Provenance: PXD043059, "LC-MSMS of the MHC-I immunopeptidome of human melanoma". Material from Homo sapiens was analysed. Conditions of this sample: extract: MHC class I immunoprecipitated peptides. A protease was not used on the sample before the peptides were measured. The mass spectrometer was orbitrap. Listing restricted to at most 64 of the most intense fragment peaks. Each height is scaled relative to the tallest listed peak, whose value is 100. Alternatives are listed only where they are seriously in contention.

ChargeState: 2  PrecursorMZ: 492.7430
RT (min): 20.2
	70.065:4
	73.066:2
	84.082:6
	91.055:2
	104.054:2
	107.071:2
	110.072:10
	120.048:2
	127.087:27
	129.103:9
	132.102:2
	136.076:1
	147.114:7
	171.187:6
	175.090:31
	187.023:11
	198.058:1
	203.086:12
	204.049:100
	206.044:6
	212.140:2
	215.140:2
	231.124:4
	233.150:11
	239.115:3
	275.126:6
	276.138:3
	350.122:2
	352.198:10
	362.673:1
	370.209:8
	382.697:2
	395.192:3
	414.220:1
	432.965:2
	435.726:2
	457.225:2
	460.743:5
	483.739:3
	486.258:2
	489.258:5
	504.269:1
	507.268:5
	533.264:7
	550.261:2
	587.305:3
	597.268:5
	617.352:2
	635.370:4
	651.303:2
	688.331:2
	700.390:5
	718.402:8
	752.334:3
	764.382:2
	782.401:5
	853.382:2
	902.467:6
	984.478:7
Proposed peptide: AMM[+15.9949]KHHTL
ID confidence: confident, 99%
Chemical formula: C41H69N13O11S2
Share of listed intensity explained: 41%
Backbone bonds with an ion: 7 of 7
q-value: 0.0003
Protein match: Protein AAR2 homolog (AAR2, Q9Y312)
Protein positions: 287-294
Taxon: Homo sapiens
Residues the ladder does not order: none
Labelled peaks:
84.082  K-NH3 immonium
104.054  M immonium
110.072  H immonium
132.102  y1
175.090  a2
203.086  b2
215.140  y2-H2O
233.150  y2
350.122  b3
352.198  y3-H2O
370.209  y3
382.697  y6-H2O^2+
414.220  b4-CH4SO
457.225  y7^2+
460.743  parent-CH4SO^2+
483.739  parent-H2O^2+
489.258  y4-H2O
504.269  KHHT internal
507.268  y4
550.261  M[+15.9949]KHH internal
597.268  b5-H2O
617.352  y5-H2O
635.370  y5
718.402  y6-CH4SO
752.334  b6
764.382  y6-H2O
782.401  y6
853.382  b7
984.478  parent